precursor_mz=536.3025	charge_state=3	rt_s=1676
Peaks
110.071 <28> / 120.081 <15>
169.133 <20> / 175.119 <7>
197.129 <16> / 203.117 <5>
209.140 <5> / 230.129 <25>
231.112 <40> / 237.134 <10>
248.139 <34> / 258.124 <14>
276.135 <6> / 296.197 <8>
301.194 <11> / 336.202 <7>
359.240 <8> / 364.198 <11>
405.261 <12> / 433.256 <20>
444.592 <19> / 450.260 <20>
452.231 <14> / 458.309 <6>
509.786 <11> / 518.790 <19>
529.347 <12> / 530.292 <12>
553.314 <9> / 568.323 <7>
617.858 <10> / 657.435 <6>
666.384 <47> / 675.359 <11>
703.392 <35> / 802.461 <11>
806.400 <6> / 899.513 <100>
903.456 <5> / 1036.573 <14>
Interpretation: QFPVVHPVC[Propionamide]AVALR (90%)
Molecular formula: C74H119N21O17S
Calculated monoisotopic mass: 1605.8814 Da
Precursor mass error: +2.7 ppm
Share of listed intensity explained: 75%
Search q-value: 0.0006
Protein match: Uncharacterized protein (Amuc_0362, B2UMZ5)
Taxon: Akkermansia muciniphila
Measured neutral mass: 1605.886 Da
Ions assigned: 110.071 -> immonium H | 120.081 -> immonium F | 169.133 -> internal PV-CO | 175.119 -> y1 | 197.129 -> internal PV | 209.140 -> internal VH-CO | 237.134 -> internal VH | 248.139 -> a2 | 258.124 -> b2-H2O | 276.135 -> b2 | 296.197 -> internal PVV | 336.202 -> internal VVH | 359.240 -> y3 | 433.256 -> internal PVVH | 444.592 -> y12 3+ | 450.260 -> y8 2+ | 458.309 -> y4 | 518.790 -> y9 2+ | 529.347 -> y5 | 553.314 -> b5-H2O | 568.323 -> y10 2+ | 617.858 -> y11 2+ | 666.384 -> y12 2+ | 703.392 -> y6 | 802.461 -> y7 | 899.513 -> y8 | 1036.573 -> y9

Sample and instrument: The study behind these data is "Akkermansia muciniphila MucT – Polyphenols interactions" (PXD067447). The sample under study is from Akkermansia muciniphila ATCC BAA-835. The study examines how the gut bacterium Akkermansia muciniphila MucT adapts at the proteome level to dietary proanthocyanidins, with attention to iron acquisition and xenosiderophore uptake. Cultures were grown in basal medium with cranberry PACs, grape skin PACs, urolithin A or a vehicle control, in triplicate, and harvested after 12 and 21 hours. Experimental condition: strain: MucT (ATCC BAA-835); material: cells; medium: basal medium; treatment: vehicle control; time: 21 h. Enzymatic digestion was performed using trypsin. Setup: Orbitrap Exploris 480, HCD.